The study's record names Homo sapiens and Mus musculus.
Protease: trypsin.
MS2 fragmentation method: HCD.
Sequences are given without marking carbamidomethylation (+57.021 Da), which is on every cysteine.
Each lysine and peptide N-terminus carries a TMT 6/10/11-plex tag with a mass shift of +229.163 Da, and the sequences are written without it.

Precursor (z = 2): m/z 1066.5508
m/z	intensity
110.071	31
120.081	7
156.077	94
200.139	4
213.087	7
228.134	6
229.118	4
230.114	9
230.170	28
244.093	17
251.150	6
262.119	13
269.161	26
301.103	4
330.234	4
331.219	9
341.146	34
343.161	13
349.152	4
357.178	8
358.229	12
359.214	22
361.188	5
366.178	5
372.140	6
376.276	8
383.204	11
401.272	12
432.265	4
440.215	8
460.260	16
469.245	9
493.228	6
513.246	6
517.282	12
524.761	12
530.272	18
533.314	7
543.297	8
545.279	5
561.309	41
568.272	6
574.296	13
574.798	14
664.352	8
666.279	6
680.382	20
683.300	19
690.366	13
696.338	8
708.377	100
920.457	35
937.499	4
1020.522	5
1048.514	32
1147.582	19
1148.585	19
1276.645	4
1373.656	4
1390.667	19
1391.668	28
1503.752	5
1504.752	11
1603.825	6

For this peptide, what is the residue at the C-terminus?
Histidine, written H.

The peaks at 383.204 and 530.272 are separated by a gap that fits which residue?
The gap comes to 147.068. The residue that fits is phenylalanine (F), residue mass 147.068.

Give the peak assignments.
{"156.077": "y1 +H", "269.161": "y2 +L", "383.204": "y3 +N", "530.272": "y4 +F", "359.214": "b1 +E", "460.260": "b2 +T", "561.309": "b3 +T", "708.377": "b4 +F", "920.457": "b6 +PD", "1048.514": "b7 +Q", "1147.582": "b8 +V", "1390.667": "b10 +QD", "1503.752": "b11 +L", "251.150": "y2-H2O", "366.178": "y3-NH3", "513.246": "y4-NH3", "543.297": "b3-H2O", "690.366": "b4-H2O", "331.219": "a1", "432.265": "a2", "533.314": "a3", "680.382": "a4", "1020.522": "a7", "200.139": "internal QV-CO", "213.087": "internal PD", "228.134": "internal QV", "229.118": "internal DL", "244.093": "internal DQ", "262.119": "internal FN", "341.146": "internal PDQ", "343.161": "internal DQV", "357.178": "internal QDL", "361.188": "internal VFN", "440.215": "internal PDQV", "568.272": "internal PDQVQ", "683.300": "internal PDQVQD", "110.071": "imm(H)", "120.081": "imm(F)", "230.170": "whole tag", "1148.585": "b8 isotope", "1391.668": "b10 isotope"}

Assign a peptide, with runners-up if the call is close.
ETTFPDQVQDLVFNLH
Match confidence: 99%
Close rivals: none close

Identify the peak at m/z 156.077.
m/z 156.077 is labelled y1, which refers to the last residue (H), charge 1+.

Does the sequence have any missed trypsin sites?
Zero.

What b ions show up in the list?
b1, b2, b3, b4, b6, b7, b8, b10 and b11.